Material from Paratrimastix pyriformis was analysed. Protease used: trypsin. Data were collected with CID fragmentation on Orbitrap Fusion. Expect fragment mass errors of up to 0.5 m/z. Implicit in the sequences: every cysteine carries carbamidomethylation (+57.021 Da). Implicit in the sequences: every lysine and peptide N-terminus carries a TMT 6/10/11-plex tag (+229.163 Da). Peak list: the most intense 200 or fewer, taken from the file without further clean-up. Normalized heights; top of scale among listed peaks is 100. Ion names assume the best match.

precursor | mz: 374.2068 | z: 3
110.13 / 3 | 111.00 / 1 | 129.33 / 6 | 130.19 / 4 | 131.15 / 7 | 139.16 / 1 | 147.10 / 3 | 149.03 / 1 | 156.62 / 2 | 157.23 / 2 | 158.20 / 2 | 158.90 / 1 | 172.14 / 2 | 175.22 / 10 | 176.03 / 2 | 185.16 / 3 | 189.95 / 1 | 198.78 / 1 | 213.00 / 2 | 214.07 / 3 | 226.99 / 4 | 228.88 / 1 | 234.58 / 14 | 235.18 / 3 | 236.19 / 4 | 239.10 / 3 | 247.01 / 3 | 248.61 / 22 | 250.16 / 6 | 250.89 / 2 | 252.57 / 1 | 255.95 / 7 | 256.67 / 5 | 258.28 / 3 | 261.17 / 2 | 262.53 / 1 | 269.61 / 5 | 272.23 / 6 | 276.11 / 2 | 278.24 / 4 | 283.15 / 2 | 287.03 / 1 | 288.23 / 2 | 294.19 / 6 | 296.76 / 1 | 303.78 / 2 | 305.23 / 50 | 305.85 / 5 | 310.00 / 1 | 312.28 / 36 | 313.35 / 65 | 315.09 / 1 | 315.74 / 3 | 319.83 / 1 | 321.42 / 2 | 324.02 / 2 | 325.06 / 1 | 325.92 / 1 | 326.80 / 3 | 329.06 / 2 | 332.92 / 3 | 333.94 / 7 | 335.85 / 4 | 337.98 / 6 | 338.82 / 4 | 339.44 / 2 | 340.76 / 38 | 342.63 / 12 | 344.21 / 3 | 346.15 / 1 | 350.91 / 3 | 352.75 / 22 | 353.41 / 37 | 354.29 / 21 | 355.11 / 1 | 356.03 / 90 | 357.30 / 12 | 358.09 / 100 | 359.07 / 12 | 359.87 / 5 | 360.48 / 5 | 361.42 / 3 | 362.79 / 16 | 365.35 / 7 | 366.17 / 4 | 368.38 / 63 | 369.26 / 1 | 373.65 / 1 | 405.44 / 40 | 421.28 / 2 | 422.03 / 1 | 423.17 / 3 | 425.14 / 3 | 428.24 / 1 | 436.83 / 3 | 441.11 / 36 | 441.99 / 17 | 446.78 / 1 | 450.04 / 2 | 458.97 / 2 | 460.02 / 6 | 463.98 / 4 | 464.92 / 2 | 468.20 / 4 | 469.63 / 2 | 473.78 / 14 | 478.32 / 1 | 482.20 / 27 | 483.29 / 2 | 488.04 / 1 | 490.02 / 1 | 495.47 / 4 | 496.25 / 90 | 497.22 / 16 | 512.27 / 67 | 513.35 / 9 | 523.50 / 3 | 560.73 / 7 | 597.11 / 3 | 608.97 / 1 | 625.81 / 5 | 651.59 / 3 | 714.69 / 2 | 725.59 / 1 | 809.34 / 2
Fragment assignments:
ion	m/z
imm. H	110.13
y1	175.22
b2++	248.61
b3++	305.23
y2	312.28
y5++	313.35
b4++	340.76
precursor-H2O+++	368.38
b5++	405.44
y3	441.11
b6++	473.78
b2	496.25
b2 M+1	497.22
y4	512.27
y4 M+1	513.35
Sequence: EHLAEHR, probability 99%
Modifications: only the fixed ones
Molecular formula: C45[13C]4H78N15[15N]O14
Intensity explained: 46%
Backbone bonds with an ion: 5 of 6
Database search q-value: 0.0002
Source protein: TBC1 domain family member 31 (PAPYR_2351, A0ABQ8UQ72)
Species: Paratrimastix pyriformis
Precursor neutral mass: 1119.599 Da